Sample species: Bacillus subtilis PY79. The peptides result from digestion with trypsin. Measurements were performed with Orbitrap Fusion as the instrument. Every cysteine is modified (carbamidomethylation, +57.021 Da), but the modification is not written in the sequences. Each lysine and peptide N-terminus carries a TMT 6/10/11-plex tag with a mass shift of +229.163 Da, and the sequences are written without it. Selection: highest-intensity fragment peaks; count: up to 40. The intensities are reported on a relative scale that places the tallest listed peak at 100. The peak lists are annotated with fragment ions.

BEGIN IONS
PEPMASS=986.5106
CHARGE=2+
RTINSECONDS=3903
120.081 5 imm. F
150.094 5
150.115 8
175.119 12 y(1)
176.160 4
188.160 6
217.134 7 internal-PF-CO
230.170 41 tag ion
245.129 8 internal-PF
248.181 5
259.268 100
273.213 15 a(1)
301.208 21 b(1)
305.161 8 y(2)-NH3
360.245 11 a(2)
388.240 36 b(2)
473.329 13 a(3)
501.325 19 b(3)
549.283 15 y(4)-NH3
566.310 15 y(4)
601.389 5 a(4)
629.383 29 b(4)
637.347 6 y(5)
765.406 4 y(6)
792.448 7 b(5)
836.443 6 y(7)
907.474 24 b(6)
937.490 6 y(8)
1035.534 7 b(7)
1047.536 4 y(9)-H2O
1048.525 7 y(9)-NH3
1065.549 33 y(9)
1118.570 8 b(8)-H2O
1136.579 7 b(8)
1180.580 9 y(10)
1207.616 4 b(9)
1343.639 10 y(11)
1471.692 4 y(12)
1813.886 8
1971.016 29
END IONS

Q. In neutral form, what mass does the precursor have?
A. Applying (m/z − 1.00728) × 2 yields 1971.007 Da.

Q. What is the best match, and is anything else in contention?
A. ASIQYDQTAQAPFFR (confidence 0.99)

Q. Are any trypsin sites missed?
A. There are none.

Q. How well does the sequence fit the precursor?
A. The m/z should be 986.5099 in theory, so the error is +0.7 ppm.

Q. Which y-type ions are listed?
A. y1, y4, y5, y6, y7, y8, y9, y10, y11 and y12.